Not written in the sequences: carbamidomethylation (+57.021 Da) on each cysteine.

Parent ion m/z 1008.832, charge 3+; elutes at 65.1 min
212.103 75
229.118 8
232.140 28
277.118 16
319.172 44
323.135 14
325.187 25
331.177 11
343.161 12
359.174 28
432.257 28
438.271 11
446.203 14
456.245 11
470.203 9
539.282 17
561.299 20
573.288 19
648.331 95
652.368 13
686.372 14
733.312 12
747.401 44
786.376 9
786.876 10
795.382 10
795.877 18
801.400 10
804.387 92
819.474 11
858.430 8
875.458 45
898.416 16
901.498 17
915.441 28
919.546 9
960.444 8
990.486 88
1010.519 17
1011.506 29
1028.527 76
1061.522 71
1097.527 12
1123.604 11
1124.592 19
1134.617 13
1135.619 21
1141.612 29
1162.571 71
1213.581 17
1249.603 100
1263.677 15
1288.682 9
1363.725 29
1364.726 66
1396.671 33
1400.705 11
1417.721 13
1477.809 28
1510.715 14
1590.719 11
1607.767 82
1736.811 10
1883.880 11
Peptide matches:
#1 LTTEQIDNLIFEPNFSTADQVSELSGR 99%
Modifications: none; Elemental formula: C131H206N34O48; Bonds covered: 21 of 26
Matched peaks: int. PN at 212.103, int. ID at 229.118, y2 at 232.140, int. FE at 277.118, y3 at 319.172, int. IDN at 343.161, int. PNF at 359.174, y4 at 432.257, int. PNFS at 446.203, int. IDNL at 456.245, y5 at 561.299, b5 at 573.288, y6 at 648.331, b6 at 686.372, y7 at 747.401, y15-H2O^2 at 795.382, y15-NH3^2 at 795.877, b7 at 801.400, y15^2 at 804.387, y8-NH3 at 858.430, y8 at 875.458, b8-NH3 at 898.416, b8 at 915.441, y9 at 990.486, b9-H2O at 1010.519, b9-NH3 at 1011.506, b9 at 1028.527, y10 at 1061.522, b10-H2O at 1123.604, b10-NH3 at 1124.592, b10 at 1141.612, y11 at 1162.571, y12 at 1249.603, b11 at 1288.682, y13 at 1396.671, b12-NH3 at 1400.705, b12 at 1417.721, y14 at 1510.715, y15 at 1607.767, y16 at 1736.811, y17 at 1883.880
Probable co-eluting peptide: VDPNLITQSEVGDLFVIR [z=2] - b5 at 539.282, b6 at 652.368, y7 at 819.474, y10 at 1134.617, y12 at 1363.725

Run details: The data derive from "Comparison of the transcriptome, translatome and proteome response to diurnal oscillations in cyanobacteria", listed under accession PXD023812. Sample source (organism): Synechocystis sp. PCC 6803 substr. GT-I. Recorded for this sample: strain: PCC 6803 substrain GT-I; material: cells; medium: BG-11; setting: turbidostat photobioreactor, artificial day-night light regime, 7% CO2. The enzyme used for digestion was trypsin. Instrument = Q Exactive HF; fragmentation = HCD.